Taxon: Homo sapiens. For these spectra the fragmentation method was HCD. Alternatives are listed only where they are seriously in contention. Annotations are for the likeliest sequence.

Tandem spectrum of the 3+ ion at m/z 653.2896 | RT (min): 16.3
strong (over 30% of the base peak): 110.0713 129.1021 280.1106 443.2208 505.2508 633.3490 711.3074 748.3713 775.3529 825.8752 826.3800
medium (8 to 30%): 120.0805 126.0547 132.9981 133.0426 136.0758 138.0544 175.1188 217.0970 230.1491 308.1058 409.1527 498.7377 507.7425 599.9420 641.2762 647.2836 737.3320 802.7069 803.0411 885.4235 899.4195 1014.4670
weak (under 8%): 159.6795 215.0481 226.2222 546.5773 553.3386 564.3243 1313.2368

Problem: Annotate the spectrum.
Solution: {"y1 +R": 175.1188, "y4 +AC(+57.02)V": 505.2508, "y5 +K": 633.3490, "y6 +D": 748.3713, "y7 +H": 885.4235, "y7^2": 443.2208, "y8 +E": 1014.4670, "y8^2": 507.7425, "y11^2 +DYE": 711.3074, "y12^2 +K": 775.3529, "y13^2 +T": 825.8752, "y14^2 +F": 899.4195, "y14^3": 599.9420, "b2 +C(+57.02)F": 308.1058, "b3 +T": 409.1527, "y8-H2O^2": 498.7377, "a1": 133.0426, "a2": 280.1106, "parent-H2O^3": 647.2836, "TK internal": 230.1491, "imm H": 110.0713, "imm F": 120.0805, "imm Y": 136.0758, "y13^2 isotope": 826.3800}

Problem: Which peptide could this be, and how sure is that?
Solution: C(+57.02)FTKDYEEHDKAC(+57.02)VR (0.99)